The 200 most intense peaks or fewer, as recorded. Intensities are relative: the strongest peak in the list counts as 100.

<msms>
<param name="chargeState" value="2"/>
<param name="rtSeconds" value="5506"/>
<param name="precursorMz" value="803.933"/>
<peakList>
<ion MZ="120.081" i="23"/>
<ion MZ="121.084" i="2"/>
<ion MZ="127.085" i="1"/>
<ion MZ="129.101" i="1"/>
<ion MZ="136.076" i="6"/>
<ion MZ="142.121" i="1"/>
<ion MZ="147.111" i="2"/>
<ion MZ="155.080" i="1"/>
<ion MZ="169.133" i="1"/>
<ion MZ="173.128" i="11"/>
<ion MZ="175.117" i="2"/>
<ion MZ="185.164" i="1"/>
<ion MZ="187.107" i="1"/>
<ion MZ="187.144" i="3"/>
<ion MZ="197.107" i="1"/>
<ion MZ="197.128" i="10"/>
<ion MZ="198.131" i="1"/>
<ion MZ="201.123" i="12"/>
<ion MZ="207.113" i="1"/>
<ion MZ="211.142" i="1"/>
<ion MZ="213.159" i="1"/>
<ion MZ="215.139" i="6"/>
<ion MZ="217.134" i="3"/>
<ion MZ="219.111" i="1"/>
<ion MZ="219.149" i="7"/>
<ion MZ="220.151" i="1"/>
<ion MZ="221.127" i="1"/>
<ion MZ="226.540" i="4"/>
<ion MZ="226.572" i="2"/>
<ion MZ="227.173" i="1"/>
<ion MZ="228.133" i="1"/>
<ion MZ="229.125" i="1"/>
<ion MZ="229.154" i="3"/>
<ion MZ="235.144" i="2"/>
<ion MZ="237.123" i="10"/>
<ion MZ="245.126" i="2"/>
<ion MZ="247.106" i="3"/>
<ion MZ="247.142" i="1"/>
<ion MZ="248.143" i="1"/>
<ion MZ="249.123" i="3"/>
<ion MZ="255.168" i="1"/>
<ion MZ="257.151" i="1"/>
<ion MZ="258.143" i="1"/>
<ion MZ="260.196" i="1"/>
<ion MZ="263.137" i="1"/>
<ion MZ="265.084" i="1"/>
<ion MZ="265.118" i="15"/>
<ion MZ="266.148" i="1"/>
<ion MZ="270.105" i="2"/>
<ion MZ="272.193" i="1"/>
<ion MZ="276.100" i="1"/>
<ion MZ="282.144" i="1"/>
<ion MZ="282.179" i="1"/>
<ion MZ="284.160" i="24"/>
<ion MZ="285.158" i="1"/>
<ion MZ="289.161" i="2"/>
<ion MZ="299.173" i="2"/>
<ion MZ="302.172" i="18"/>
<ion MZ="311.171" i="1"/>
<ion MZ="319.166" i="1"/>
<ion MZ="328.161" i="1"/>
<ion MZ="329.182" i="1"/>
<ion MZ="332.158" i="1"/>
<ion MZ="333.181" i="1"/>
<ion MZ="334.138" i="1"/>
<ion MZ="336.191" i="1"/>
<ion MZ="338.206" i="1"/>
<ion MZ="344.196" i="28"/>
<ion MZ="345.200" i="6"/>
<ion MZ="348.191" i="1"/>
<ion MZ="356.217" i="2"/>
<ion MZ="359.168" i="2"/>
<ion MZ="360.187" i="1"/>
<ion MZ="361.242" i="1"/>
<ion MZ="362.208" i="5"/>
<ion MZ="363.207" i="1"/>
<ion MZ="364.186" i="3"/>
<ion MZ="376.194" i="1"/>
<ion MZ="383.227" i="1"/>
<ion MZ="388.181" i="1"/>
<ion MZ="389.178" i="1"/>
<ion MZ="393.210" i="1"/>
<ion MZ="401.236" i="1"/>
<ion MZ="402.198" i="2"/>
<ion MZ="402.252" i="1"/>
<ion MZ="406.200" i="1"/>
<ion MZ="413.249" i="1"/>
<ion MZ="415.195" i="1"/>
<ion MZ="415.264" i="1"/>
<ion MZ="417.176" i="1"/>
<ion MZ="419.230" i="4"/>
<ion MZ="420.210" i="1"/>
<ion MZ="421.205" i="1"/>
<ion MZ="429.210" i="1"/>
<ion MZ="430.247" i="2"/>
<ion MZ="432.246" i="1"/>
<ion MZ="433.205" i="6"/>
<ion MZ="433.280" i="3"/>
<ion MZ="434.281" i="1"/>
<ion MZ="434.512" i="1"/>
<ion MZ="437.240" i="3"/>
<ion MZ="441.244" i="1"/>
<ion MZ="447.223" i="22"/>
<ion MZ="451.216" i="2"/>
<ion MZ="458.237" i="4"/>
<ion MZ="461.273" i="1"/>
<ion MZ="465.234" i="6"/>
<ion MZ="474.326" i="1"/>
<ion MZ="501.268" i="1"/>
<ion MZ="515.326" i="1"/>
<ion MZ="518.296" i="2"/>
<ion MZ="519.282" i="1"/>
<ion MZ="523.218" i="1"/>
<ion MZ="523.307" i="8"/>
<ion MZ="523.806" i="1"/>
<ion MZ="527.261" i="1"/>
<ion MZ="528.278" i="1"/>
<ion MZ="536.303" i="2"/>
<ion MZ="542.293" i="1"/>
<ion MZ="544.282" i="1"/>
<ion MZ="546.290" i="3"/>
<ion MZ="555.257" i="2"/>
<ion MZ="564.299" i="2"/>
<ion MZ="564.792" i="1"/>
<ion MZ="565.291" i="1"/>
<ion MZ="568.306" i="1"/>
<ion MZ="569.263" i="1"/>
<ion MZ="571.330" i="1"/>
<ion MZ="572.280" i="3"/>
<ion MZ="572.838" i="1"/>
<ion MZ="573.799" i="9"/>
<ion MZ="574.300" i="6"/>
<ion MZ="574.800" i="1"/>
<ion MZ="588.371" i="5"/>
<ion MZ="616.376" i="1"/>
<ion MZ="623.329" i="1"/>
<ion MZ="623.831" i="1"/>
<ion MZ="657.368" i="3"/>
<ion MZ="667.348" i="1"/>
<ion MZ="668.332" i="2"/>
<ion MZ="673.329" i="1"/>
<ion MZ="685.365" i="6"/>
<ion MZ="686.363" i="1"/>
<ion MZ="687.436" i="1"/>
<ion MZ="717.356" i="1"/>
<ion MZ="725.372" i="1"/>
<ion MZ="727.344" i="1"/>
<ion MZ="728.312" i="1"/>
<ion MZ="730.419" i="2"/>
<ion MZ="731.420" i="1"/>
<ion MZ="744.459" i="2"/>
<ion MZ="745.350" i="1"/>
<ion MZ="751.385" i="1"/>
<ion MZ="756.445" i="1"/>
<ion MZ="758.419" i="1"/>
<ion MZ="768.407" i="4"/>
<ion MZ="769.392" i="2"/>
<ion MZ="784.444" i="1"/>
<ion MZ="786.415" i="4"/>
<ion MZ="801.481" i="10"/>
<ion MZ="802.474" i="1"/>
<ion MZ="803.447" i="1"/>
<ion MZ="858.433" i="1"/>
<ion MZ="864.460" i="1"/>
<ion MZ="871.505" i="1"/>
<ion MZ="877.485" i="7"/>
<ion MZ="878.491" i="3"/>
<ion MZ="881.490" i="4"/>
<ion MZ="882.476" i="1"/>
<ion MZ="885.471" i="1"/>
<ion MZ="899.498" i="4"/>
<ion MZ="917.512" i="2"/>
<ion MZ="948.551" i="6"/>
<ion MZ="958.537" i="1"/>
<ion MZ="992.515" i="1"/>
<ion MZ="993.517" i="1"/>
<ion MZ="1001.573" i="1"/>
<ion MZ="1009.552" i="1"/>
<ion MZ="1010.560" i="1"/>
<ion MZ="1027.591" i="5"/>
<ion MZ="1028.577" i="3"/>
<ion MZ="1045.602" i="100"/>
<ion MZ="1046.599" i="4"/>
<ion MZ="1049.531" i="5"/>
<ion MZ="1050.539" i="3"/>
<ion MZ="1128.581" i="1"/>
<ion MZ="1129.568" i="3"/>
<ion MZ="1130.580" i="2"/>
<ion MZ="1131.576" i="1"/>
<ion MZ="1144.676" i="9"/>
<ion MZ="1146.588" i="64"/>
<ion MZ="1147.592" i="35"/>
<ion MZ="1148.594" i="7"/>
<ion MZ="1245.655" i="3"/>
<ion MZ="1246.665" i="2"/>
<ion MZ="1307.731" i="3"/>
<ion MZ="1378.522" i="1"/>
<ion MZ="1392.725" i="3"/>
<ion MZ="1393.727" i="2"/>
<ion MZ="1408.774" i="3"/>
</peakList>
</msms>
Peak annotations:
175.117,y1
289.161,y2
515.326,y4
616.376,y5
730.419,y6
877.485,y7
992.515,y8
1049.531,y9
1146.588,y10
573.799,y10^2
1245.655,y11
623.329,y11^2
1392.725,y12
215.139,b2
362.208,b3
461.273,b4
430.247,y7-H2O^2
1128.581,y10-H2O
1129.568,y10-NH3
564.792,y10-H2O^2
197.128,b2-H2O
344.196,b3-H2O
187.144,a2
433.280,a4
270.105,int. PGD
311.171,int. NTL-H2O
329.182,int. NTL
348.191,int. TFV
417.176,int. PGDF
120.081,imm F
121.084,imm F M+1
198.131,b2-H2O M+1
345.200,b3-H2O M+1
434.281,a4 M+1
565.291,y10-H2O^2 M+1
574.300,y10^2 M+1
574.800,y10^2 M+2
623.831,y11^2 M+1
731.420,y6 M+1
878.491,y7 M+1
993.517,y8 M+1
1050.539,y9 M+1
1130.580,y10-NH3 M+1
1131.576,y10-NH3 M+2
1147.592,y10 M+1
1148.594,y10 M+2
1246.665,y11 M+1
1393.727,y12 M+1
Putative peptide: ITFVPGDFNTLINR [0.99]
Modified residues: none | Bonds covered: 11 of 13 | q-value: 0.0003 | Protein match: Peptide ABC transporter substrate-binding protein (CBS1_06675, A0ABX5QSF3) | Taxon: Fervidobacterium changbaicum | Neutral mass: 1605.851 Da | Specificity: one end was not made by the enzyme | Order not fixed by the main ion series: I1-T2

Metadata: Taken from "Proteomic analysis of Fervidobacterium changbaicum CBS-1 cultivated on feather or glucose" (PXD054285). The material is from Fervidobacterium changbaicum. Recorded for this sample: strain: CBS-1; genome: CP026721. Protease: trypsin. MS used: Orbitrap Exploris 480.